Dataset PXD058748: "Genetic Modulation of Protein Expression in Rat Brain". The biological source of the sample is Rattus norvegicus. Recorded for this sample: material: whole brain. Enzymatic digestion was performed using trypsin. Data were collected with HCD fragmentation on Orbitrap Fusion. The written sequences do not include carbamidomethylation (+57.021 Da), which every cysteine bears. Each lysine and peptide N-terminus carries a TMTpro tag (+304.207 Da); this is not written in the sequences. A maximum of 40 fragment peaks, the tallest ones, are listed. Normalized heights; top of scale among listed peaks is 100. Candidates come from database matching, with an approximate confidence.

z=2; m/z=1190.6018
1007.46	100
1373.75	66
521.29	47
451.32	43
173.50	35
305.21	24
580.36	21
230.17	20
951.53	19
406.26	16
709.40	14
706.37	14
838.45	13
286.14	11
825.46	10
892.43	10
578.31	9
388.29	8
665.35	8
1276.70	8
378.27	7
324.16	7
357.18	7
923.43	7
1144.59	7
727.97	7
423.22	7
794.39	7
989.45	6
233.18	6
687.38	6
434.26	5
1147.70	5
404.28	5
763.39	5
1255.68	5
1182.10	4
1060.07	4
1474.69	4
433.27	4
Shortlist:
* TDGQGEDPPEVLEEEK (prob. 0.99)
Modifications: only the fixed ones
Mass error: -2.0 ppm
Cleavages seen: 13 of 15
Organism: Rattus norvegicus
Observed mass: 2379.189 Da
Stretches of unproven order: P9-V11
Matched peaks: 451.32 [y1], 580.36 [y2], 709.40 [y3], 838.45 [y4], 951.53 [y5], 1276.70 [y8], 1373.75 [y9], 687.38 [y9++], 406.26 [b1], 521.29 [b2], 578.31 [b3], 706.37 [b4], 763.39 [b5], 892.43 [b6], 1007.46 [b7], 989.45 [b7-H2O], 378.27 [a1], 1182.10 [p-NH3++], 324.16 [int PPE], 423.22 [int PPEV], 665.35 [int PPEVLE], 305.21 [intact tag]